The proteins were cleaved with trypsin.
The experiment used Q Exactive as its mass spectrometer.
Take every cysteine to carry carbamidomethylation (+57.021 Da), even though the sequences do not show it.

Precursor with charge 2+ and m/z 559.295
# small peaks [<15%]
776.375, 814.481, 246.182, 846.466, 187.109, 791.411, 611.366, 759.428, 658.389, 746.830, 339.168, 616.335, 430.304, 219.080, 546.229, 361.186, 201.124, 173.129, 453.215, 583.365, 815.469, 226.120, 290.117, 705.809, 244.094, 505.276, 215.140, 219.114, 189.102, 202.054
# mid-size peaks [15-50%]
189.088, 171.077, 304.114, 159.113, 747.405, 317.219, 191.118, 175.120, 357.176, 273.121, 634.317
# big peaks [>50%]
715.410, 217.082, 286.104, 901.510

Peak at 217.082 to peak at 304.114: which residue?
Spacing 87.032 -> serine (S), residue mass 87.032.

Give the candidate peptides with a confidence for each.
TDSVGNNLAVK
Assignment confidence: 99%

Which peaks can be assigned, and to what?
246.182 (y2); 317.219 (y3); 430.304 (y4); 658.389 (y6); 715.410 (y7); 814.481 (y8); 901.510 (y9); 217.082 (b2); 304.114 (b3); 286.104 (b3-H2O); 189.088 (a2); 159.113 (int SV-CO); 187.109 (int SV)

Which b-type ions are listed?
b2 and b3.

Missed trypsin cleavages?
No site was missed.